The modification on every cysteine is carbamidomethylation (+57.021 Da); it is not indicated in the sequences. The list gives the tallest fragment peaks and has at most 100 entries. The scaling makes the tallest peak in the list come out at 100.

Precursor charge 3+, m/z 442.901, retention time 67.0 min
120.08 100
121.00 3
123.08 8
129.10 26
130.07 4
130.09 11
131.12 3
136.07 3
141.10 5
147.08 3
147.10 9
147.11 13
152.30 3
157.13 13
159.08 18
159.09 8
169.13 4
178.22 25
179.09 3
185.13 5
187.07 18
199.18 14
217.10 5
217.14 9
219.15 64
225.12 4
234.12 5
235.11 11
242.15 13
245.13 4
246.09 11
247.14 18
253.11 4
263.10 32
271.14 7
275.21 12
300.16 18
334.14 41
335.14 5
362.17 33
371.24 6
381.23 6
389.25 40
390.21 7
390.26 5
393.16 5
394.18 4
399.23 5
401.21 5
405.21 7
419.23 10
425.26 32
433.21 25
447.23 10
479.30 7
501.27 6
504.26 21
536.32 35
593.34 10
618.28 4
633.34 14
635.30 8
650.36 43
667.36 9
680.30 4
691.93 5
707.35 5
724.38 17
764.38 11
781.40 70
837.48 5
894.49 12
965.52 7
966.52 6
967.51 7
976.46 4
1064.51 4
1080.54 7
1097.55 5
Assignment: VFDAIMNFK[+114.0429]K
Est. probability: 99%
Calculated mass: 1325.6802 Da; Matched intensity: 69%; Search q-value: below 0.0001; Protein: Elongation factor 2 (EEF2, P13639); Residues: 300-309; Taxon: Homo sapiens; Measured neutral mass: 1325.681 Da
Ion assignments:
- F immonium, 120.08
- y1-H2O, 129.10
- y1-NH3, 130.09
- y1, 147.11
- int AI-CO, 157.13
- int DA-CO, 159.08
- int AI, 185.13
- int DA, 187.07
- int IM-CO, 217.14
- a2, 219.15
- int FD-CO, 235.11
- int IM, 245.13
- int MN, 246.09
- b2, 247.14
- int FD, 263.10
- int DAI, 300.16
- int FDA, 334.14
- b3, 362.17
- y2-H2O, 371.24
- y2, 389.25
- int MNF, 393.16
- a4, 405.21
- b4, 433.21
- int NFK[+114.0429], 504.26
- y3, 536.32
- y4-NH3, 633.34
- int MNFK[+114.0429], 635.30
- y4, 650.36
- y5-NH3, 764.38
- y5, 781.40
- y6, 894.49
- y7, 965.52

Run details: The sample comes from Homo sapiens. Conditions of this sample: strain: HEK293T; material: cells; genotype: mysterin RING finger mutant (H4014N) overexpression; extract: K-ε-GG ubiquitin remnant peptide enrichment. The digesting enzyme was trypsin. Mass spectrometer Orbitrap Fusion Lumos, fragmentation HCD.